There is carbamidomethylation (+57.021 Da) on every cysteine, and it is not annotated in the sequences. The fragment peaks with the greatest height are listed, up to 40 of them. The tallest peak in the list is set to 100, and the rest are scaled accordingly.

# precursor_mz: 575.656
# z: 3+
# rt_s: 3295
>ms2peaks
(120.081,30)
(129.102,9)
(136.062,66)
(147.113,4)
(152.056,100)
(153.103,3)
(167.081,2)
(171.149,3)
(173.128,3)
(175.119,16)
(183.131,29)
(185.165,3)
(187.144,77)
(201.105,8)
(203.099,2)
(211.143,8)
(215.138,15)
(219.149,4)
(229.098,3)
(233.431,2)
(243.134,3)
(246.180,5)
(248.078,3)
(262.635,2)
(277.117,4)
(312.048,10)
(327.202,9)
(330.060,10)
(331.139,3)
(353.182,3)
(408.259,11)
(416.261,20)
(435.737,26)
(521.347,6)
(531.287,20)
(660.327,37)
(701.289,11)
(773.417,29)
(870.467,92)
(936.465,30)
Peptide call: QVVVLTNTPLEDQLR
Confidence: 99%
Modifications: none
Calculated mass: 1723.9468 Da
Explained intensity: 37%
Backbone bonds with an ion: 7 of 14
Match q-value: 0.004
Taxon: Homo sapiens
Specificity: one end was not made by the enzyme
Order not fixed by the main ion series: Q1-V3, V4-T8, Q13-L14
Ion assignments: 175.12 [y1] | 416.26 [y3] | 531.29 [y4] | 660.33 [y5] | 773.42 [y6] | 870.47 [y7] | 435.74 [y7^2] | 327.20 [b3] | 408.26 [b4-H2O] | 521.35 [b5-H2O]

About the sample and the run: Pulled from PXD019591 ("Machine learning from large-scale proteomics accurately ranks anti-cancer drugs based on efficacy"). The specimen is from Homo sapiens. Experimental condition: material: cancer cell line. Protease used: trypsin. Spectra were acquired on Q Exactive Plus.